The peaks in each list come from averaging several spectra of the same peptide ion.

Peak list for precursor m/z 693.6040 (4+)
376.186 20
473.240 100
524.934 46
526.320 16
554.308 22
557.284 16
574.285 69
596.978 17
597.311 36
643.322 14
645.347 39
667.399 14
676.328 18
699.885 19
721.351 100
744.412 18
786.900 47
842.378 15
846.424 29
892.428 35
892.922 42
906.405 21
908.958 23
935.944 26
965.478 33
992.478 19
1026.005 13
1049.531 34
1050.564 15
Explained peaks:
* 376.19 = y4
* 473.24 = y5
* 554.31 = int. PLTEL
* 574.29 = y6
* 667.40 = int. PLTELL
* 721.35 = y7
* 846.42 = y23+++
* 892.43 = y16++
* 892.92 = y16++ isotope
* 935.94 = y17++
* 965.48 = y9
* 992.48 = y18++
* 1026.01 = b18++
Proposed peptide: FSPLTELLSPGLHHYNPFFTPSGGR - 90%
Formula: C130H187N33O35 | Theoretical neutral mass: 2770.3867 Da | Share of listed intensity explained: 57% | Order taken from the database: F1-S2, P3-L7, P10-N16, P17-F18, S22-R25

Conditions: This sample is of Zea mays origin. Fragmentation was carried out by CID.